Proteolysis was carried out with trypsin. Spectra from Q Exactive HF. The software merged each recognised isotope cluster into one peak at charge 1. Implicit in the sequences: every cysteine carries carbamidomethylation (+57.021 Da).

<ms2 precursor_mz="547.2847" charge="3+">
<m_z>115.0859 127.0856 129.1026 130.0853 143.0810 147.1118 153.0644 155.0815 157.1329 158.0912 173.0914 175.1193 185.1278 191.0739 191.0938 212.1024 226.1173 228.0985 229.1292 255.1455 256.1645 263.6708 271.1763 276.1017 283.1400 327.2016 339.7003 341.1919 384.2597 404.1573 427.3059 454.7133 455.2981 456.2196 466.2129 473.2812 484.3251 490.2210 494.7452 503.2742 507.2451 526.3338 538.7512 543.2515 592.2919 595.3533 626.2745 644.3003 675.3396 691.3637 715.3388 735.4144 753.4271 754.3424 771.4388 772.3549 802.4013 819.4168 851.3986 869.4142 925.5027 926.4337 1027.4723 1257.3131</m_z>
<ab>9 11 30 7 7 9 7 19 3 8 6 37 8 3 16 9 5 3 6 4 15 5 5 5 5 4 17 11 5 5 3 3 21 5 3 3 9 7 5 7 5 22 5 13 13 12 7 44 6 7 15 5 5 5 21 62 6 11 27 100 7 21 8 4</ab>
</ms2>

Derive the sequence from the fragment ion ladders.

The precursor at m/z 547.2847 with charge 3+ has a neutral mass of 1638.832 Da.

y series, C-terminal residue first, counted from water plus a proton (19.018):
y1 147.1118: +128.0940 = K
y3 341.1919: +194.0801 = tentatively G + H, order unknown
y4 456.2196: +115.0277 = D
y5 543.2515: +87.0319 = S
y6 644.3003: +101.0488 = T
y7 715.3388: +71.0385 = A
y8 772.3549: +57.0161 = G
y9 869.4142: +97.0593 = P
y10 926.4337: +57.0195 = G
y11 1027.4723: +101.0386 = T
Final y -> MH+: 612.37 = an unread stretch

The b-ion series, read from the N-terminus, with a start of 1.007 (one proton):
b? 271.1763: +270.1690 = an unread stretch
b? 384.2597: +113.0834 = L/I
b? 455.2981: +71.0384 = A
b? 526.3338: +71.0357 = A
b? 771.4388: +245.1050 = an unread stretch
b? 925.5027: +154.0639 = tentatively G + P, order unknown

Between the cleavages of b 526.3338 and y 1027.4723, by the precursor mass: 87.04 = S

These steps get as far as [270.1690]LAASTGPGATSD[194.0801]K, leaving the gaps open. L is written for L/I.

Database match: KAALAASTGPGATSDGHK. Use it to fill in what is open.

Gap 270.1690 -> KAA (270.169)
Gap 194.0801 -> GH (194.080)
Total: 1638.833 Da calculated, 1638.832 Da from the precursor.

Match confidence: 99%
Peak identities:
internal AA-CO	115.0859
b3-H2O 2+	127.0856
y1-H2O	129.1026
y1-NH3	130.0853
internal AA	143.0810
y1	147.1118
internal GP	155.0815
internal AL-CO	157.1329
internal AT	173.0914
internal AL	185.1278
internal GPG	212.1024
internal PGA	226.1173
internal AAL	256.1645
b6 2+	263.6708
b3	271.1763
internal GPGA	283.1400
internal AALA	327.2016
y3	341.1919
b4	384.2597
y10-H2O 2+	454.7133
b5	455.2981
y4	456.2196
b6	526.3338
y5	543.2515
b7-H2O	595.3533
y6	644.3003
y7	715.3388
b9-H2O	753.4271
y8-H2O	754.3424
b9	771.4388
y8	772.3549
y9-H2O	851.3986
y9	869.4142
b11	925.5027
y10	926.4337
y11	1027.4723